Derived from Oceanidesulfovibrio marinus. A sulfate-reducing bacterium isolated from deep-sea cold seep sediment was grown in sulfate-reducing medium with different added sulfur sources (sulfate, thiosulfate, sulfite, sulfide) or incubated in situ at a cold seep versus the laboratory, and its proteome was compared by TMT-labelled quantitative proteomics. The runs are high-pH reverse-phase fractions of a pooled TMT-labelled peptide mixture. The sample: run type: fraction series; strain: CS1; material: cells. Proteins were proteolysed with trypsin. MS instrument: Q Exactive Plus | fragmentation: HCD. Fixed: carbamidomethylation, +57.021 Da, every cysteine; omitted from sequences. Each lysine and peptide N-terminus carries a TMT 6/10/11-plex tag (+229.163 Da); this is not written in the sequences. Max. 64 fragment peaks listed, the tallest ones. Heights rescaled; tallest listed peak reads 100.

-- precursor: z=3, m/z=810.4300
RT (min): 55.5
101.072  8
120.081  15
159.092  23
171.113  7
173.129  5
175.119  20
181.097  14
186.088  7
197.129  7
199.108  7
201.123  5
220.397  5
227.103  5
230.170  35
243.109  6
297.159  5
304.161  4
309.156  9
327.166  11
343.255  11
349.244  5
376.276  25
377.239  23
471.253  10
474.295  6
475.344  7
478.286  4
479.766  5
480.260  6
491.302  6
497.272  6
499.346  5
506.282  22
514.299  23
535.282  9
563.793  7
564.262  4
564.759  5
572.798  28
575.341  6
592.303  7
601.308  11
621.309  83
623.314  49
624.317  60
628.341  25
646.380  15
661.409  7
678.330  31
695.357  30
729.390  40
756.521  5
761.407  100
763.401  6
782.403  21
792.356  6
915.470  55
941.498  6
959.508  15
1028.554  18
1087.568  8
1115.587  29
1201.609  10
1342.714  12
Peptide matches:
1. IMTADPTQGGLSLWTNPLER | firm, 99%
Chemical formula: C104[13C]4H174N27[15N]O33S
Precursor mass error: +2.4 ppm
Bond coverage: 16 of 19
Source protein: Uncharacterized protein (E8L03_02255, A0ABX6NBU6)
Residues: 100-119
Species: Oceanidesulfovibrio marinus
Residues the ladder does not order: P6-T7, P17-L18
Peak identities: 101.072 is immonium Q | 159.092 is immonium W | 171.113 is internal-GL | 173.129 is internal-LS-CO | 175.119 is y1+ | 181.097 is internal-PT-H2O | 186.088 is internal-QG | 199.108 is internal-PT | 201.123 is internal-LS | 230.170 is intact tag | 243.109 is internal-QGG | 304.161 is y2+ | 309.156 is internal-PTQ-H2O | 327.166 is internal-PTQ | 343.255 is b1+ | 474.295 is b2+ | 497.272 is y4-NH3+ | 514.299 is y4+ | 575.341 is b3+ | 628.341 is y5+ | 646.380 is b4+ | 729.390 is y6+ | 761.407 is b5+ | 915.470 is y7+ | 941.498 is b7-H2O+ | 959.508 is b7+ | 1028.554 is y8+ | 1087.568 is b8+ | 1115.587 is y9+ | 1201.609 is b10+ | 1342.714 is y12+